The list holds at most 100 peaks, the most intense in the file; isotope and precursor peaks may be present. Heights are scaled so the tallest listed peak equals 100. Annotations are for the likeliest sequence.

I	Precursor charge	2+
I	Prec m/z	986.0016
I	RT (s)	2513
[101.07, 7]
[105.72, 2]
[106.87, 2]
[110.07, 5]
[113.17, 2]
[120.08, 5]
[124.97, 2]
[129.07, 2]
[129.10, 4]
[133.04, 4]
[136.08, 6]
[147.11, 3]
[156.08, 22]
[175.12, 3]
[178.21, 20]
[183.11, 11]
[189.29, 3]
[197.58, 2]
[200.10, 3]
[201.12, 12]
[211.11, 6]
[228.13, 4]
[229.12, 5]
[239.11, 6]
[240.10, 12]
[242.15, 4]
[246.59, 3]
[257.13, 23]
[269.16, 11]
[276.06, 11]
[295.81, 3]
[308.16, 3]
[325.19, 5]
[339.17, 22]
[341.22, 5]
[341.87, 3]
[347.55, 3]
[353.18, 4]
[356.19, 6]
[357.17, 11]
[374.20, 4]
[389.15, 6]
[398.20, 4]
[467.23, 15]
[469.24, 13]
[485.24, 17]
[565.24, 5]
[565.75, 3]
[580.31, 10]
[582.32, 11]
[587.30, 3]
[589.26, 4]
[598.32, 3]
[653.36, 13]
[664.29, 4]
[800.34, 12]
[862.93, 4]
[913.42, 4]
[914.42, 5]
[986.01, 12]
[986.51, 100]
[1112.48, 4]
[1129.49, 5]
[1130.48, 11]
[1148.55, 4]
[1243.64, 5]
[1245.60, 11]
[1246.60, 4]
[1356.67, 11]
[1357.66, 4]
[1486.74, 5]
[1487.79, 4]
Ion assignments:
* 156.08 = y1 +H
* 269.16 = y2 +L
* 398.20 = y3 +E
* 469.24 = y4 +A
* 582.32 = y5 +I
* 653.36 = y6 +A
* 1245.60 = y11
* 1486.74 = y13 +IQ
* 229.12 = b2 +EV
* 357.17 = b3 +Q
* 485.24 = b4 +Q
* 598.32 = b5 +I
* 862.93 = y15-H2O^2+
* 211.11 = b2-H2O
* 339.17 = b3-H2O
* 467.23 = b4-H2O
* 580.31 = b5-H2O
* 201.12 = a2
* 228.13 = internal VQ
* 242.15 = internal QI
* 257.13 = internal QQ
* 356.19 = internal VQQ
* 101.07 = imm(Q)
* 110.07 = imm(H)
* 136.08 = imm(Y)
* 1246.60 = y11 M+1
ID: EVQQIQSNYDIAIAELH
Confidence: 90%
Competing matches: none
Mods: none
Elemental formula: C86H135N23O30
Theoretical neutral mass: 1969.9745 Da
Precursor mass error: +7.2 ppm
Cleavages seen: 11 of 16
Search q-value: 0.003
Observed mass: 1969.989 Da
Termini: one end was not made by the enzyme
Residues the ladder does not order: E1-V2, S7-I11

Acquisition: Recorded for this sample: run type: standard; material: synthetic tryptic peptide pool. Instrument: Orbitrap Fusion ETD (fragmentation by HCD). These are synthetic peptides, not a digest.